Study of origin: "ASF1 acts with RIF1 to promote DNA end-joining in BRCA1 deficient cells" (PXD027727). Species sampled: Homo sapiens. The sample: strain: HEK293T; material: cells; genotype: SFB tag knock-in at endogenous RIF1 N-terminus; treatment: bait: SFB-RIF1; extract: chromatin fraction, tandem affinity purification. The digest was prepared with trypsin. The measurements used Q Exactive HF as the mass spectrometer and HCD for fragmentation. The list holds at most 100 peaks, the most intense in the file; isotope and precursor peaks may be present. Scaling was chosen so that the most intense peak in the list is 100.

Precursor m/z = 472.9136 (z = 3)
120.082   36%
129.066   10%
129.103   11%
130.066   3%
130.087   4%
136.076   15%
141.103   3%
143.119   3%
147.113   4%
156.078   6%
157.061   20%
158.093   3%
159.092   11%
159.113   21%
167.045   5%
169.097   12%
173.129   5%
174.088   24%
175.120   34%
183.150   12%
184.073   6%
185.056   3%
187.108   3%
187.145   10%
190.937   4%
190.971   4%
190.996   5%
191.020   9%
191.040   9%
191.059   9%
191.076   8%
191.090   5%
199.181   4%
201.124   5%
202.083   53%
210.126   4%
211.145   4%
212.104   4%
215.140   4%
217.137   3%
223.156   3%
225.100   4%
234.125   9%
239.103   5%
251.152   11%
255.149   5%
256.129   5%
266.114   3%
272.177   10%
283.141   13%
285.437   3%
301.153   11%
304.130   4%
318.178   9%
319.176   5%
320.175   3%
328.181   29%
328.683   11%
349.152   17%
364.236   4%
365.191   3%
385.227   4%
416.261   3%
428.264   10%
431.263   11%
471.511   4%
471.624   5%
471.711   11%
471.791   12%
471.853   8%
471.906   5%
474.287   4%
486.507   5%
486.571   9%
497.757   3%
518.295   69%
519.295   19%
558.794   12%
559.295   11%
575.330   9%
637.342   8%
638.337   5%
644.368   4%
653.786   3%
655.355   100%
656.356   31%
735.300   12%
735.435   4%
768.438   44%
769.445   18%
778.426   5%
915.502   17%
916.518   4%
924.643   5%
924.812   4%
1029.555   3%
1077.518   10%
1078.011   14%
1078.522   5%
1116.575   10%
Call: NSVSNFLHSLE(me)R - 90%
Modified residues: methylation on E11; Theoretical neutral mass: 1415.7157 Da; Precursor mass error: +2.3 ppm; Intensity explained: 62%; Bond coverage: 10 of 11
Peak labels: 655.355: y5, 518.295: y4, 202.083: b2, 768.438: y6, 120.082: imm(F), 175.120: y1, 656.356: y5 iso1, 328.181: y5 2+, 174.088: a2, 159.113: int. SV-CO, 519.295: y4 iso1, 769.445: y6 iso1, 349.152: int. SNF, 915.502: y7, 283.141: b3-H2O, 558.794: y9 2+, 169.097: int. SV-H2O, 328.683: y5 2+ iso1, 301.153: b3, 431.263: y3, 251.152: int. LH, 559.295: y9 2+ iso1, 1116.575: y9, 318.178: y2, 637.342: y5-H2O, 184.073: b2-H2O, 319.176: y5-H2O 2+, 201.124: int. SL, 173.129: int. SL-CO, 225.100: int. HS, 223.156: int. LH-CO, 158.093: y1-NH3, 187.108: int. SV, 1029.555: y8, 185.056: b2-NH3